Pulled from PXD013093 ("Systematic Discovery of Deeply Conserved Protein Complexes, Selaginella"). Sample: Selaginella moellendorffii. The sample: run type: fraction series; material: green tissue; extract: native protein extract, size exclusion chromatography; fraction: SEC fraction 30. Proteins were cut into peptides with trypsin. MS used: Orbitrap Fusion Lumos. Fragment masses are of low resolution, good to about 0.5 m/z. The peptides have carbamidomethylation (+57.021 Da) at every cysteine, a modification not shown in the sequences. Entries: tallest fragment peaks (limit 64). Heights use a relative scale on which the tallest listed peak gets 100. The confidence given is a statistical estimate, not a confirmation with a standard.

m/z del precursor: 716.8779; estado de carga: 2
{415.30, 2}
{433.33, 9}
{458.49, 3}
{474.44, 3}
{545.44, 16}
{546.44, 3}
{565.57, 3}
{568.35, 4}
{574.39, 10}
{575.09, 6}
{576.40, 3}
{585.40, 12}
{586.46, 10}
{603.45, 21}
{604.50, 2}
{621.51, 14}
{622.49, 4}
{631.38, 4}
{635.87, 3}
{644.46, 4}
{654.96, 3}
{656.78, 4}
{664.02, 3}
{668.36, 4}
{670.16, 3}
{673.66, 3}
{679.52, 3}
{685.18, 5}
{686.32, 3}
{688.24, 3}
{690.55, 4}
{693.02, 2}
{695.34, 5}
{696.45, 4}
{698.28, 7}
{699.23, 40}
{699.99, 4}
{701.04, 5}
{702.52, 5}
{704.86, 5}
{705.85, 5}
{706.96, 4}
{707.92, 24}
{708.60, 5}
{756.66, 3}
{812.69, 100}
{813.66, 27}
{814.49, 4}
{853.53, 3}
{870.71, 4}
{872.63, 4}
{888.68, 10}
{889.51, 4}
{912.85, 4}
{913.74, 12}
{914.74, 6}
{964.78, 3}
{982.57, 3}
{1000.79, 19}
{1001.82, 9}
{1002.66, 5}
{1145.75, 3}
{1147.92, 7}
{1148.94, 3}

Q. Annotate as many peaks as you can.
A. 415.30 -> b_4-H2O, 433.33 -> b_4, 458.49 -> y_4, 545.44 -> y_5, 546.44 -> y_5 13C, 574.39 -> y_11++, 603.45 -> b_6-H2O, 604.50 -> b_6-H2O 13C, 621.51 -> b_6, 622.49 -> b_6 13C, 644.46 -> y_6, 707.92 -> prec-H2O++, 812.69 -> y_8, 813.66 -> y_8 13C, 870.71 -> b_9-H2O, 888.68 -> b_9, 889.51 -> b_9 13C, 913.74 -> y_9, 914.74 -> y_9 13C, 1000.79 -> y_10, 1001.82 -> y_10 13C, 1145.75 -> b_12, 1147.92 -> y_11, 1148.94 -> y_11 13C

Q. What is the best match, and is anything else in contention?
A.
* DGIM[Oxidation]STPAVSAVIR: confident